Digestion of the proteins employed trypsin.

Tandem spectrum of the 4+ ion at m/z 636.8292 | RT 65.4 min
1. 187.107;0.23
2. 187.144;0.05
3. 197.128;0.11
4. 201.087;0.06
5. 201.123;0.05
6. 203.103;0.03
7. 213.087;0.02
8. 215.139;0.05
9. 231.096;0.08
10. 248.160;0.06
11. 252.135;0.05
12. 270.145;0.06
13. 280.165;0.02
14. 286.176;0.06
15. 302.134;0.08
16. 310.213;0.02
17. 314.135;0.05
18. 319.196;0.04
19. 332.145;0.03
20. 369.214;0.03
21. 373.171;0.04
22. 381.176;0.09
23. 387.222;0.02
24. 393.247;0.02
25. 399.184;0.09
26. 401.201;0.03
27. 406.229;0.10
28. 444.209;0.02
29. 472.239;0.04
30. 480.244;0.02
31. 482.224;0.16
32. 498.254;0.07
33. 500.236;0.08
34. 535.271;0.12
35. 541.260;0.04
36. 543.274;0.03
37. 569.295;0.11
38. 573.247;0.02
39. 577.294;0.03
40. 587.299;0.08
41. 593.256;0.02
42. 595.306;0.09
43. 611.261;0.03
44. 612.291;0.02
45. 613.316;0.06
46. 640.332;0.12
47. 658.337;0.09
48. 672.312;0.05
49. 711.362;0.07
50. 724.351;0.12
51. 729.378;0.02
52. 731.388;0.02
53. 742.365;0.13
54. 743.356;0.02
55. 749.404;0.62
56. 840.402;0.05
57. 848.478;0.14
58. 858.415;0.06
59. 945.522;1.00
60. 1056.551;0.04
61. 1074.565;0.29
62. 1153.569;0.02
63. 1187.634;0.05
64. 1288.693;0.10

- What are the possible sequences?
  SVVTEAAAEPATETIEPVITESATK
How sure: 99%

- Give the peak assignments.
  187.107 b2+, 187.144 int TI-CO, 197.128 int PV, 201.087 int EA, 201.123 int VT, 203.103 int TE-CO, 213.087 int TE-H2O, 215.139 int TI, 231.096 int TE, 248.160 y2+, 252.135 int PAT-H2O, 270.145 int PAT, 286.176 b3+, 302.134 int TEA, 310.213 int PVI, 314.135 int TET-H2O, 319.196 y3+, 332.145 int TET, 369.214 b4-H2O+, 373.171 int TEAA, 387.222 b4+, 399.184 int EPAT, 401.201 int VTEA, 406.229 y4+, 498.254 b5-H2O+, 500.236 int PATET, 535.271 y5+, 569.295 b6-H2O+, 587.299 b6+, 613.316 int PATETI, 640.332 b7-H2O+, 658.337 b7+, 711.362 b8-H2O+, 729.378 b8+, 731.388 y7-H2O+, 749.404 y7+, 840.402 b9-H2O+, 848.478 y8+, 858.415 b9+, 945.522 y9+, 1056.551 y10-H2O+, 1074.565 y10+, 1187.634 y11+, 1288.693 y12+

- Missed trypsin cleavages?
  Count: 0.

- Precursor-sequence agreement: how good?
  A theoretical m/z of 636.8286 puts the error at +0.9 ppm.

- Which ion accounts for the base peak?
  The peak at m/z 945.522 is the ion y9+, which here means the last 9 residues (PVITESATK), charge 1+.

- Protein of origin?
  Uncharacterized protein (SMACR_03978, A0A8S9A0S3), residues 795 to 819.